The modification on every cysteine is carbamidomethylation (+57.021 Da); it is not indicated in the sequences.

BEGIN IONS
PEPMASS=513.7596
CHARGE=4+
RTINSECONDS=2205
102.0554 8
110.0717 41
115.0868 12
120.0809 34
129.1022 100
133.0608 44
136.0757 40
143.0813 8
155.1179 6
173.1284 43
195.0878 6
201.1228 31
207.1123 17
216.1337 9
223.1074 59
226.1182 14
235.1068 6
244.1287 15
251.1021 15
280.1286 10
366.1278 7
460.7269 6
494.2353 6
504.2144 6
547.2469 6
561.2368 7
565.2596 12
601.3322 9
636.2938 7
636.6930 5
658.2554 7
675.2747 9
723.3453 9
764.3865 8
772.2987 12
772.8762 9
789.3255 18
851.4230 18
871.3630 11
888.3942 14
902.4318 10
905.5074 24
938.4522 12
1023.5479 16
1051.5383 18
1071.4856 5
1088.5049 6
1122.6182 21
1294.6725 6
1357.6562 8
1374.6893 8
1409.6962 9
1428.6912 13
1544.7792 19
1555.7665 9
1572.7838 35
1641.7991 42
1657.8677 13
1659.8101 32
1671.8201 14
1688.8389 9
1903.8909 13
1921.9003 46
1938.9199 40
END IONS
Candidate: ISYDKAASKSIVNNGHSFN
Estimated probability: 99%
PTMs: none
Chemical formula: C89H138N26O30
Calculated monoisotopic mass: 2051.0072 Da
Mass error: +1.0 ppm
Share of listed intensity explained: 59%
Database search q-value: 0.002
Measured neutral mass: 2051.009 Da
Stretches of unproven order: D4-A6, A7-K9, H16-S17
Fragment assignments: 223.1074 SY-CO internal; 1921.9003 y(18)-NH3+; 133.0608 y(1)+; 173.1284 a(2)+; 110.0717 imm(H); 136.0757 imm(Y); 1938.9199 y(18)+; 120.0809 imm(F); 201.1228 b(2)+; 789.3255 y(7)+; 1051.5383 b(10)+; 207.1123 SF-CO internal; 1023.5479 a(10)+; 251.1021 SY internal; 244.1287 DK internal; 888.3942 y(8)+; 1671.8201 y(16)-NH3+; 1428.6912 y(14)-NH3+; 772.2987 y(7)-NH3+; 115.0868 AA-CO internal; 871.3630 y(8)-NH3+; 280.1286 y(2)+; 1688.8389 y(16)+; 1555.7665 y(15)-H2O+; 216.1337 SK internal; 675.2747 y(6)+; 1357.6562 y(13)-NH3+; 143.0813 AA internal; 1374.6893 y(13)+; 658.2554 y(6)-NH3+; 366.1278 SYD internal; 561.2368 y(5)+; 504.2144 y(4)+; 195.0878 GH internal; 235.1068 SF internal; 1088.5049 y(10)+; 1071.4856 y(10)-NH3+

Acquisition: Organism of origin: Mus musculus. Prep note: protease digestion skipped. Spectra from Q Exactive.